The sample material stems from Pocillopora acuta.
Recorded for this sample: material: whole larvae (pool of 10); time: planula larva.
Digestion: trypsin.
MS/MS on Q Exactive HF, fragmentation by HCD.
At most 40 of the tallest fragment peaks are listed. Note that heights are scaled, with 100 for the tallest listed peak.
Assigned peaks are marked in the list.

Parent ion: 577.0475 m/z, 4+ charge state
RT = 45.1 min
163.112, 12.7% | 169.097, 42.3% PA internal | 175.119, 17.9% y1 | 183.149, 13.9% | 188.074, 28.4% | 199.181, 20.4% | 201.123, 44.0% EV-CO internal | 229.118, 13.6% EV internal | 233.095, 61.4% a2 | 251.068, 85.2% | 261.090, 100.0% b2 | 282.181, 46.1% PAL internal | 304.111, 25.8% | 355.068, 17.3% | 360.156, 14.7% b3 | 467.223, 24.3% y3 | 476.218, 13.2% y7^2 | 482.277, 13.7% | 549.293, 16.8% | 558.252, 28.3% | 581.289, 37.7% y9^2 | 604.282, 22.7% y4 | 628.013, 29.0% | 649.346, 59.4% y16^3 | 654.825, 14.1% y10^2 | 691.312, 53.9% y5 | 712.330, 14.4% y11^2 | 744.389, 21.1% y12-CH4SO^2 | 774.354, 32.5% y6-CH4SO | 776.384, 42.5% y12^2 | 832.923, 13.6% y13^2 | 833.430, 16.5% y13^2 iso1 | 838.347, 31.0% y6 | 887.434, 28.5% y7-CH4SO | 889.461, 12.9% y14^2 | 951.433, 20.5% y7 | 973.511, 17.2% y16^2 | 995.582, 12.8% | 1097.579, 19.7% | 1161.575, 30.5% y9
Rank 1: MEVPALIKDFPLLM(+15.99)SHYER
Confidence: almost certain
Modifications: oxidation on M14
Molecular formula: C105H165N25O29S2
Intensity explained: 72%
Backbone bonds with an ion: 14 of 18
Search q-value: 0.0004
From protein: Glutathione S-transferase (PMEA_00020781, A0AAU9XD03)
Precursor neutral mass: 2304.161 Da